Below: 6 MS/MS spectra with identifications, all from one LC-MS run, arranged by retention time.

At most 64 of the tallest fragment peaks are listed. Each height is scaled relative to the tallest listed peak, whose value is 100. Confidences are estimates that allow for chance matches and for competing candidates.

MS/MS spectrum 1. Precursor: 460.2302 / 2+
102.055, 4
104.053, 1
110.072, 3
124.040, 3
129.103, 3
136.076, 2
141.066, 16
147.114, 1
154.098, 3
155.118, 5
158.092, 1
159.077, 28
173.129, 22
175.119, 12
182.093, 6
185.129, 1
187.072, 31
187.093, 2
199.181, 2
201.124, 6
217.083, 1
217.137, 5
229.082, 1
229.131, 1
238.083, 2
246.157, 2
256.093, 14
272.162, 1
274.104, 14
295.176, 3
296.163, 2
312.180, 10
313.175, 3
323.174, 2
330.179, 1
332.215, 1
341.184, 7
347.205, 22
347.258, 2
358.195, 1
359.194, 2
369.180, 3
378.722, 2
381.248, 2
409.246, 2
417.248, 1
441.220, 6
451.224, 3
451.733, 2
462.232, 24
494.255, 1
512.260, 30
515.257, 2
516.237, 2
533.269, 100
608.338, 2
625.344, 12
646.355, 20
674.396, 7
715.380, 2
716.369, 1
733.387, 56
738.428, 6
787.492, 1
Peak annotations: 175.12 is y1, 246.16 is y2, 347.21 is y3, 462.23 is y4, 533.27 is y5, 646.36 is y6, 733.39 is y7, 187.07 is b2, 274.10 is b3, 158.09 is y1-NH3, 229.13 is y2-NH3, 330.18 is y3-NH3, 515.26 is y5-H2O, 715.38 is y7-H2O, 358.20 is y7-H2O^2+, 256.09 is b3-H2O, 369.18 is b4-H2O, 159.08 is a2, 451.22 is prec-H2O^2+, 173.13 is int(SI-CO), 185.13 is int(IA), 201.12 is int(SI), 217.08 is int(ES), 272.16 is int(SIA), 102.06 is Imm-E
Proposed peptides:
1. GESIADTAR	0.99
Calculated mass: 918.4407 Da; Protein: Ornithine carbamoyltransferase (SAMN02745219_02488, A0A1M6J1M7)

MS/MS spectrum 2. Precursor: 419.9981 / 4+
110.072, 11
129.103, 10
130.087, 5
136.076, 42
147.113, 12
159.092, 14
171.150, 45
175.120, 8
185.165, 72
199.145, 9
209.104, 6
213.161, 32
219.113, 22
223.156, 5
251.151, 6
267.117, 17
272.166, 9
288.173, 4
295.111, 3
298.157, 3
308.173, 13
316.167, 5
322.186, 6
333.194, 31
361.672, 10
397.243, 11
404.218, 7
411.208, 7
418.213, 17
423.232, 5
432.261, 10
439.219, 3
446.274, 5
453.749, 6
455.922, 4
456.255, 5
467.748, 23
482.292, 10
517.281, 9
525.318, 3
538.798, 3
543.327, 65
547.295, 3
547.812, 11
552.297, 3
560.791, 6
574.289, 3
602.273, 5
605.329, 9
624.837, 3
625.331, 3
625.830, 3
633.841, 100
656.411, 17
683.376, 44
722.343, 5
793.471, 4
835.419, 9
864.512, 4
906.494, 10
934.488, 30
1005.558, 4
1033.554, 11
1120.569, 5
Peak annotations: 147.11 is y1, 333.19 is y2, 432.26 is y3, 605.33 is y11^2+, 633.84 is y12^2+, 683.38 is y13^2+, 455.92 is y13^3+, 213.16 is b2, 129.10 is y1-H2O, 130.09 is y1-NH3, 316.17 is y2-NH3, 624.84 is y12-H2O^2+, 625.33 is y12-NH3^2+, 185.17 is a2, 171.15 is int(VV-CO), 199.15 is int(VV), 209.10 is int(HA), 322.19 is int(HAL), 110.07 is Imm-H, 159.09 is Imm-W, 456.26 is y13^3+ isotope, 625.83 is y12-NH3^2+ isotope
Proposed peptides:
1. VLVVGGGGREHALVWK	0.90
Calculated mass: 1675.9522 Da

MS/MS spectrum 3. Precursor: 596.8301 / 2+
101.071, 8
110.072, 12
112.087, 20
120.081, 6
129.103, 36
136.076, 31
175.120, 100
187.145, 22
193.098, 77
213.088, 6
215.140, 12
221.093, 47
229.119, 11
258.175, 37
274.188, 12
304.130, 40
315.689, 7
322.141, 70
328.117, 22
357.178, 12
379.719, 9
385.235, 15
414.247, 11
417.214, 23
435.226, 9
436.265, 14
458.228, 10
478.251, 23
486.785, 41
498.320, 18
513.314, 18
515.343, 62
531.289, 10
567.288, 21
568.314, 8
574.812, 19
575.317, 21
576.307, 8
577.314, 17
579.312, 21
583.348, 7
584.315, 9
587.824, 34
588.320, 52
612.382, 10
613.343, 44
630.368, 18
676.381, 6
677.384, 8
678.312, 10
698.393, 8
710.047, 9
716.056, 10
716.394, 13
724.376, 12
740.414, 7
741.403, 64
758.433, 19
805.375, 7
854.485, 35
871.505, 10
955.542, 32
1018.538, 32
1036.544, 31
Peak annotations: 175.12 is y1, 515.34 is y4, 630.37 is y5, 315.69 is y5^2+, 758.43 is y6, 379.72 is y6^2+, 871.51 is y7, 436.27 is y7^2+, 486.79 is y8^2+, 568.31 is y9^2+, 221.09 is b2, 322.14 is b3, 435.23 is b4, 678.31 is b6, 1018.54 is b9, 385.24 is y3-NH3, 498.32 is y4-NH3, 613.34 is y5-NH3, 740.41 is y6-H2O, 741.40 is y6-NH3, 854.49 is y7-NH3, 955.54 is y8-NH3, 304.13 is b3-H2O, 417.21 is b4-H2O, 193.10 is a2, 587.82 is prec-H2O^2+, 588.32 is prec-NH3^2+, 187.15 is int(TL-CO), 215.14 is int(TL), 229.12 is int(DL), 357.18 is int(LQD), 458.23 is int(TLQD), 101.07 is Imm-Q, 112.09 is Imm-R-NH3, 136.08 is Imm-Y
Proposed peptides:
1. GYTLQDLARR	0.99
Calculated mass: 1191.6360 Da

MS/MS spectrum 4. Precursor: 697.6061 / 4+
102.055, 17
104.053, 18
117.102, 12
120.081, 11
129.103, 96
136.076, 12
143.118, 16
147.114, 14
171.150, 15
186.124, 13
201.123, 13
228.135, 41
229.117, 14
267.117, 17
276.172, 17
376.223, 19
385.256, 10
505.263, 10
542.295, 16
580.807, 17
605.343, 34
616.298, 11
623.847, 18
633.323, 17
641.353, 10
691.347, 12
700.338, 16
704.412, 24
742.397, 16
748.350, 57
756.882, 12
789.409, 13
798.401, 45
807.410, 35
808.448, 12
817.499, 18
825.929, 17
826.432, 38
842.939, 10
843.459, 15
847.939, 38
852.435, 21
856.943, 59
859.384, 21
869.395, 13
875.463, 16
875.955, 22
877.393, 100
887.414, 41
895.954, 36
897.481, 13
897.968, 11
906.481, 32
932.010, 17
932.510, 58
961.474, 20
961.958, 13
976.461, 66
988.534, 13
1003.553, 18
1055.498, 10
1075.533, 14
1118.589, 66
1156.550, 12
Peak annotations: 147.11 is y1, 376.22 is y3, 505.26 is y4, 633.32 is y5, 748.35 is y6, 877.39 is y7, 976.46 is y8, 1075.53 is y9, 186.12 is b2, 542.30 is b6, 887.41 is b9, 1055.50 is b11, 1156.55 is b12, 700.34 is b14^2+, 756.88 is b15^2+, 807.41 is b16^2+, 856.94 is b17^2+, 906.48 is b18^2+, 129.10 is y1-H2O, 616.30 is y5-NH3, 859.38 is y7-H2O, 120.08 is b3-H2O^2+, 869.40 is b9-H2O, 798.40 is b16-H2O^2+, 847.94 is b17-H2O^2+, 897.48 is b18-H2O^2+, 897.97 is b18-NH3^2+, 201.12 is int(TV), 229.12 is int(DI), 102.06 is Imm-E
Proposed peptides:
1. GKAGDITEDPATKDLTVVVEDQETQK	0.99
Calculated mass: 2786.3822 Da; Protein: Quinone-modifying oxidoreductase subunit QmoA (SAMN02745219_03059, A0A1M6L541)

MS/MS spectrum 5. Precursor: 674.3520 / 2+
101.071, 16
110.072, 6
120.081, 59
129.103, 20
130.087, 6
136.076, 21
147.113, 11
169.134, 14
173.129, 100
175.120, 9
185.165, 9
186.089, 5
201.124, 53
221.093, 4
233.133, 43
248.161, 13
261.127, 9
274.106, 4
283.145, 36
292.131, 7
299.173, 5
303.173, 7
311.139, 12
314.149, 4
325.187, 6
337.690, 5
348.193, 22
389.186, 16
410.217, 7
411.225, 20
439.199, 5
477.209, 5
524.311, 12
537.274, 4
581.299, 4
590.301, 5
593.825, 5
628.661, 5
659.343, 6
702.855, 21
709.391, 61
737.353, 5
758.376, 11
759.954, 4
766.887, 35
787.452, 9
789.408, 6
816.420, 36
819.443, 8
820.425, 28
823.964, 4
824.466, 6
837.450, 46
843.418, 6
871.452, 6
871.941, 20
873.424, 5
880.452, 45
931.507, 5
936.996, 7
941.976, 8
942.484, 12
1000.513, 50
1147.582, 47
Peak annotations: 147.11 is y1, 248.16 is y2, 411.23 is y3, 524.31 is y4, 709.39 is y6, 837.45 is y7, 1000.51 is y8, 1147.58 is y9, 201.12 is b2, 348.19 is b3, 129.10 is y1-H2O, 130.09 is y1-NH3, 819.44 is y7-H2O, 820.43 is y7-NH3, 173.13 is a2, 186.09 is int(QG), 283.15 is int(FY-CO), 292.13 is int(YQ), 299.17 is int(GQI), 311.14 is int(FY), 314.15 is int(QGQ), 439.20 is int(FYQ), 477.21 is int(YQGQ), 101.07 is Imm-Q, 120.08 is Imm-F, 136.08 is Imm-Y
Proposed peptides:
1. SIFYQGQIYTK	0.99
Calculated mass: 1346.6871 Da; Protein: Methyl-accepting chemotaxis sensory transducer with Cache sensor (SAMN02745219_02457, A0A1M6IZA0)

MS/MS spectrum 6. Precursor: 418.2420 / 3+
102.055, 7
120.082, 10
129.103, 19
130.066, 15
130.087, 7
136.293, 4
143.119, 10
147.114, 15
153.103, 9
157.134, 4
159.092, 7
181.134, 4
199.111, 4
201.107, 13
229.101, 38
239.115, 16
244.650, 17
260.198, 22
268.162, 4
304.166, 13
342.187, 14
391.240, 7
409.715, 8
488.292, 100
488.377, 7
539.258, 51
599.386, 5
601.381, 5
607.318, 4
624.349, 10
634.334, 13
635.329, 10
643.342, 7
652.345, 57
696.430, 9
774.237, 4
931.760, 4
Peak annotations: 147.11 is y1, 260.20 is y2, 391.24 is y3, 488.29 is y4, 244.65 is y4^2+, 601.38 is y5, 239.12 is b2, 539.26 is b5, 652.35 is b6, 129.10 is y1-H2O, 130.09 is y1-NH3, 634.33 is b6-H2O, 624.35 is a6, 201.11 is int(PM-CO), 229.10 is int(PM), 342.19 is int(LPM)
Proposed peptides:
1. THSVNLLPMIK	0.99
Calculated mass: 1251.7009 Da

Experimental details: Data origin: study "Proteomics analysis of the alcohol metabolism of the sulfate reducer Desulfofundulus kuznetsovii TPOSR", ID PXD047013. Sample from Desulfofundulus sp. TPOSR. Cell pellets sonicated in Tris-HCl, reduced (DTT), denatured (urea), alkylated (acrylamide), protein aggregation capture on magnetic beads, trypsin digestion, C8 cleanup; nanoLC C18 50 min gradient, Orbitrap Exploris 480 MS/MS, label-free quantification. Recorded for this sample: strain: TPOSR (DSM 110707); genome: GCF_011393055.1; material: cells; treatment: lactate (20 mM) as electron donor; time: mid-exponential phase. Protein cleavage by trypsin. Precursors were fragmented using HCD; instrument: Orbitrap Exploris 480.